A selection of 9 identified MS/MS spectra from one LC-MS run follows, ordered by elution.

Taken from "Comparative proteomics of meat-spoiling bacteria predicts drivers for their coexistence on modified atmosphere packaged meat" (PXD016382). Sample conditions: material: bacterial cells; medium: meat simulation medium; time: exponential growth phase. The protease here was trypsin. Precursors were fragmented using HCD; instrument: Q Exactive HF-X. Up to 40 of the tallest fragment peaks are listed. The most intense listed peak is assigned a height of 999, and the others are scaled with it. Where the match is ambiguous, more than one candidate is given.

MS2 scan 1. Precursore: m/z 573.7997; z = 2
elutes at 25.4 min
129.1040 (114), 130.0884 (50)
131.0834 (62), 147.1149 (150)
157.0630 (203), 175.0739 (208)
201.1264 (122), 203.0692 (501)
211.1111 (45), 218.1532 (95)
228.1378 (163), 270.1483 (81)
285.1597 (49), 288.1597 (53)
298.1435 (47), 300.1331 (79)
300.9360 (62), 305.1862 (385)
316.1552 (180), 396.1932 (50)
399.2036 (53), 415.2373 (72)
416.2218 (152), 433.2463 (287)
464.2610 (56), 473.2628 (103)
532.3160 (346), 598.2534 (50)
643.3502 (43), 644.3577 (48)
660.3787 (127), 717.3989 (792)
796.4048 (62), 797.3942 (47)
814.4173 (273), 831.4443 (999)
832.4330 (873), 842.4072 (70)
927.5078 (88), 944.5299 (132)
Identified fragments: y_1 (147.1149); y_2 (218.1532); y_3 (305.1862); y_4 (433.2463); y_5 (532.3160); y_6 (660.3787); y_7 (717.3989); y_8 (831.4443); y_8^2 (416.2218); y_9 (944.5299); b_2 (203.0692); b_3 (316.1552); b_8 (842.4072); y_1-H2O (129.1040); y_1-NH3 (130.0884); y_2-NH3 (201.1264); y_4-H2O (415.2373); y_6-NH3 (643.3502); y_8-NH3 (814.4173); y_9-NH3 (927.5078); b_3-H2O (298.1435); b_6-NH3 (598.2534); a_2 (175.0739); a_3 (288.1597); int. IN (228.1378); int. ING (285.1597); int. NGQ (300.1331); int. NGQV (399.2036)
Possible sequences:
#1 SDINGQVQSAK | 99%

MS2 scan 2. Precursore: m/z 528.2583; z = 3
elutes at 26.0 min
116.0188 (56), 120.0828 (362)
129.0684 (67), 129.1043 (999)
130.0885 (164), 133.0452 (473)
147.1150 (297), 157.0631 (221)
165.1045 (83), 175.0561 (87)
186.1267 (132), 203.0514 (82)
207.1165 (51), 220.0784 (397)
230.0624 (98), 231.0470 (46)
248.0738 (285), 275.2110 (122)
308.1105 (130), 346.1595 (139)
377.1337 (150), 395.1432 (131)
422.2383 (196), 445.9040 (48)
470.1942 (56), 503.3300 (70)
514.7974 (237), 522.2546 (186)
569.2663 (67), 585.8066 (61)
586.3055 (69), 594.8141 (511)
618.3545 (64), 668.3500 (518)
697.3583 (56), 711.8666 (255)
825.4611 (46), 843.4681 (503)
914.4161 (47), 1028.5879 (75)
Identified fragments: y_1 (147.1150); y_2 (275.2110); y_4 (503.3300); y_5 (618.3545); y_7 (843.4681); y_7^2 (422.2383); y_9 (1028.5879); y_9^2 (514.7974); y_10^2 (594.8141); y_11^2 (668.3500); y_11^3 (445.9040); y_12^2 (711.8666); b_2 (248.0738); b_3 (395.1432); y_1-H2O (129.1043); y_1-NH3 (130.0885); y_7-H2O (825.4611); y_10-H2O^2 (585.8066); y_10-NH3^2 (586.3055); b_2-H2O (230.0624); b_3-H2O (377.1337); a_1 (133.0452); a_2 (220.0784); p-H2O^3 (522.2546); int. GK (186.1267); int. FC[Carbamidomethyl] (308.1105); int. C[Carbamidomethyl]GK (346.1595); int. PQDE (470.1942); int. PQDEV (569.2663); int. PQDEVK (697.3583); Imm-F (120.0828)
Possible sequences:
#1 C[Carbamidomethyl]SFC[Carbamidomethyl]GKPQDEVKK | 99%

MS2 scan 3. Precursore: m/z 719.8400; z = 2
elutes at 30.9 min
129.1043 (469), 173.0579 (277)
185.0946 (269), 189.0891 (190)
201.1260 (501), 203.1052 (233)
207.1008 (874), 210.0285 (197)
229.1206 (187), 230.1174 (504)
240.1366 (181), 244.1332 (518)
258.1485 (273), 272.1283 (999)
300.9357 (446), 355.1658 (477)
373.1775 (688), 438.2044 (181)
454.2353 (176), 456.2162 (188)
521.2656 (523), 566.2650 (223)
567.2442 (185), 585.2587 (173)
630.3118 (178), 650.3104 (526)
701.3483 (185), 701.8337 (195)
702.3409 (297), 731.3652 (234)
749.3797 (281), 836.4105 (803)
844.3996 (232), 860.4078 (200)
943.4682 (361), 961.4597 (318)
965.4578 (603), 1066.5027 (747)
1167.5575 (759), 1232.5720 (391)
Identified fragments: y_2 (207.1008); y_5 (521.2656); y_6 (650.3104); y_7 (749.3797); y_8 (836.4105); y_9 (965.4578); y_10 (1066.5027); y_11 (1167.5575); b_2 (173.0579); b_3 (272.1283); b_4 (373.1775); b_12 (1232.5720); y_2-H2O (189.0891); y_7-H2O (731.3652); b_4-H2O (355.1658); b_5-H2O (456.2162); b_6-H2O (585.2587); a_3 (244.1332); int. TT-H2O (185.0946); int. VT (201.1260); int. TT (203.1052); int. VE (229.1206); int. EK-H2O (240.1366); int. EK (258.1485)
Possible sequences:
#1 DGVTTESVEKGETS | 99%

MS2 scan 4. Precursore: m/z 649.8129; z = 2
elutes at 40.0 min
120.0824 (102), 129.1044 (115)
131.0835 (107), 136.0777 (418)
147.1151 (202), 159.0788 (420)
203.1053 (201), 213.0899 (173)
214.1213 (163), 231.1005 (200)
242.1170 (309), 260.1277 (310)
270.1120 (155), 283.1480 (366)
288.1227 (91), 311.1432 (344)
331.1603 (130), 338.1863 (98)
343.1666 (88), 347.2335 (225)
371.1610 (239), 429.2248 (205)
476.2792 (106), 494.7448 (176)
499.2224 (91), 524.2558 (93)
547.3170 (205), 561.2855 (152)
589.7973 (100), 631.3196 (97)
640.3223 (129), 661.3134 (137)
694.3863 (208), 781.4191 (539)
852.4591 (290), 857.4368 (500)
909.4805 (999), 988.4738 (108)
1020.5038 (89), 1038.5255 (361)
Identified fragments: y_2 (338.1863); y_4 (524.2558); y_5 (661.3134); y_5^2 (331.1603); y_7 (857.4368); y_7^2 (429.2248); y_8 (988.4738); y_8^2 (494.7448); b_2 (311.1432); a_2 (283.1480); Imm-F (120.0824); Imm-Y (136.0777)
Possible sequences:
#1 YFMPVHGEYR | 99%
Probably co-isolated: TGTEGASFAESIK, charge 2, m/z 649.33; its peaks: y_1 (147.1151); b_2 (159.0788); b_3 (260.1277); y_3 (347.2335); y_4 (476.2792); y_5 (547.3170); y_6 (694.3863); y_7 (781.4191); y_8 (852.4591); y_9 (909.4805); y_10 (1038.5255)

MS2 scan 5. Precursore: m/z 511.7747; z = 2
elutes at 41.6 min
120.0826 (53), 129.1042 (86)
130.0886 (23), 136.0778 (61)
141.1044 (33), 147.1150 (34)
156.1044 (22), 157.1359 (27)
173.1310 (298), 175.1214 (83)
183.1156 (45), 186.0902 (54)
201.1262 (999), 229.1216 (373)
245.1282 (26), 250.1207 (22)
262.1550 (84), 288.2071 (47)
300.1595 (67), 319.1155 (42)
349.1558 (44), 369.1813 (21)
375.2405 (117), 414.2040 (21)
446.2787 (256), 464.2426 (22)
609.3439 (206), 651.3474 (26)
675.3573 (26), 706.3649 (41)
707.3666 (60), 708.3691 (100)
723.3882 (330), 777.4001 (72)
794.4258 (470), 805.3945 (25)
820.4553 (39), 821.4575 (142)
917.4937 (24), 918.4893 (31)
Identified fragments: y_1 (175.1214); y_2 (262.1550); y_3 (375.2405); y_4 (446.2787); y_5 (609.3439); y_6 (723.3882); y_7 (794.4258); b_2 (229.1216); b_3 (300.1595); b_4 (414.2040); y_2-NH3 (245.1282); y_6-NH3 (706.3649); y_7-NH3 (777.4001); a_2 (201.1262); int. AN (186.0902); int. ANY (349.1558); Imm-Y (136.0778)
Possible sequences:
#1 DLANYAISR | 99%

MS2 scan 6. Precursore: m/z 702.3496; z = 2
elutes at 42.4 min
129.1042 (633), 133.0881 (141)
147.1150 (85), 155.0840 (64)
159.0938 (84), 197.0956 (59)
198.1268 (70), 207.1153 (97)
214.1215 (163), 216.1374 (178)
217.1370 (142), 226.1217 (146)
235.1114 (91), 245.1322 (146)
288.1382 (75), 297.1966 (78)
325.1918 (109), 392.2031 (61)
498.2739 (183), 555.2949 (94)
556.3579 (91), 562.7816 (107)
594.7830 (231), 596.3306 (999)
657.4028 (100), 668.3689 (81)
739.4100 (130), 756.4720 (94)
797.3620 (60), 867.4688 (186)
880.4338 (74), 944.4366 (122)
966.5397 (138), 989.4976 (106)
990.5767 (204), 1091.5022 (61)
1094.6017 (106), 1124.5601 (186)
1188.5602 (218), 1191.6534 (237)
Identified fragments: y_1 (147.1150); y_6 (797.3620); y_7 (944.4366); y_8 (1091.5022); y_9 (1188.5602); y_9^2 (594.7830); b_2 (216.1374); y_1-H2O (129.1042); y_7-CH4SO (880.4338); y_9-CH4SO (1124.5601); y_9-CH4SO^2 (562.7816); b_2-H2O (198.1268)
Possible sequences:
#1 SKPFFLEC[Carbamidomethyl]TM[Oxidation]K | 99%
Probably co-isolated: VNPGAVQAISGYTK, charge 2, m/z 702.89; its peaks: b_2 (214.1215); y_6 (668.3689); y_7 (739.4100); y_8 (867.4688); y_9 (966.5397); y_11 (1094.6017); y_12 (1191.6534)

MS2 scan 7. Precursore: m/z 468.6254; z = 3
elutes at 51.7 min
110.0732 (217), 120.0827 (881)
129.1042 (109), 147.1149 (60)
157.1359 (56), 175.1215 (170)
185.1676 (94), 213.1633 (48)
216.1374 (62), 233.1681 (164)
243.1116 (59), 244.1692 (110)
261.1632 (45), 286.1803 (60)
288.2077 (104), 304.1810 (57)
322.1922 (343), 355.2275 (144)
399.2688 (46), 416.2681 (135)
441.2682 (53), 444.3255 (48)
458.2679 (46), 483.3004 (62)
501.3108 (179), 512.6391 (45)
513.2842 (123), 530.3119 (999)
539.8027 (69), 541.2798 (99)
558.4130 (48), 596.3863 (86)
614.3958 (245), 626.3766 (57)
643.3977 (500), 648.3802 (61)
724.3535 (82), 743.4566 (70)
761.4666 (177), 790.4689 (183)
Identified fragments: y_1 (175.1215); y_2 (288.2077); y_3 (416.2681); y_4 (530.3119); y_5 (643.3977); y_6 (790.4689); b_2 (216.1374); b_5 (501.3108); b_6 (614.3958); b_7 (761.4666); y_4-NH3 (513.2842); y_5-NH3 (626.3766); b_5-H2O (483.3004); b_6-H2O (596.3863); b_7-H2O (743.4566); int. LF-CO (233.1681); int. NQ (243.1116); int. LF (261.1632); int. TIA (286.1803); int. TIAL (399.2688); Imm-F (120.0827)
Possible sequences:
#1 SKTIALFINQIR | 98%

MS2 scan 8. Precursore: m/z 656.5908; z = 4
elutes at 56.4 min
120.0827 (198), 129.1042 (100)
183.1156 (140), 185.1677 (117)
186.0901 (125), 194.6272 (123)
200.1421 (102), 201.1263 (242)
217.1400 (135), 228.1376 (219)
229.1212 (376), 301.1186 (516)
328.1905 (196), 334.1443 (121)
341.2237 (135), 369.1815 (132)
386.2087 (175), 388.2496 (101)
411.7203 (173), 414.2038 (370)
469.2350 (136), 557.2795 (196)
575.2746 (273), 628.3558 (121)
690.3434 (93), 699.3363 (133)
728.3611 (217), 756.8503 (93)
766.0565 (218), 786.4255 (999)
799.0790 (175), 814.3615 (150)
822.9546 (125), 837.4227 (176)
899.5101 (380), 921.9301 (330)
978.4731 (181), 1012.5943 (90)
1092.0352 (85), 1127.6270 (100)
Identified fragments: y_3 (388.2496); y_3^2 (194.6272); y_7^2 (411.7203); y_8^2 (469.2350); y_10^2 (575.2746); y_12^2 (699.3363); y_13^2 (756.8503); y_14^2 (814.3615); y_16^2 (921.9301); y_17^2 (978.4731); y_18^3 (690.3434); y_19^2 (1092.0352); y_19^3 (728.3611); y_20^3 (766.0565); y_21^3 (799.0790); y_22^3 (837.4227); b_2 (229.1212); b_3 (328.1905); b_14^2 (786.4255); a_2 (201.1263); int. IN-CO (200.1421); int. IN (228.1376); int. INL (341.2237); Imm-F (120.0827)
Possible sequences:
#1 LDVINLISKDDTFPDDYVGDGRR | 99%
Probably co-isolated: ANDIIPDWLQK, charge 2, m/z 656.86; its peaks: b_2 (186.0901); b_3 (301.1186); b_4 (414.2038); y_7 (899.5101); y_8 (1012.5943); y_9 (1127.6270)

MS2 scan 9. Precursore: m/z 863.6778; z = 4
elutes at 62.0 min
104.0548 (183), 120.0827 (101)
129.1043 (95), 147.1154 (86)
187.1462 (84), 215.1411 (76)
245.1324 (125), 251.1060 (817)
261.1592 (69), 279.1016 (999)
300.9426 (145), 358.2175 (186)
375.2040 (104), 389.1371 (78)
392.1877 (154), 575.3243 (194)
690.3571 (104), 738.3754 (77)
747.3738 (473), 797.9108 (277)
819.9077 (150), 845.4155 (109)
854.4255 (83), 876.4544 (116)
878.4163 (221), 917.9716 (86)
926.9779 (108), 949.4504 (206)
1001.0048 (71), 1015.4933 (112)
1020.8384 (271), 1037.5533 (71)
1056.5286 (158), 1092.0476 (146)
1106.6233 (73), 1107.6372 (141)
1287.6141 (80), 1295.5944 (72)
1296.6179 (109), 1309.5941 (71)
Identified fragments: y_1 (147.1154); y_2 (261.1592); y_3 (375.2040); y_5 (575.3243); y_6 (690.3571); y_7 (747.3738); y_8 (878.4163); y_9 (949.4504); y_12 (1309.5941); y_24^2 (1295.5944); y_28^3 (1020.8384); b_2 (279.1016); b_3 (392.1877); b_18^2 (1015.4933); y_1-H2O (129.1043); a_2 (251.1060); int. LT-CO (187.1462); int. LT (215.1411); int. PF (245.1324); int. IPF (358.2175); Imm-M (104.0548); Imm-F (120.0827)
Possible sequences:
#1 DYIPFLIGHAGTESLDHYLTMQAMGDSLNNK | 90%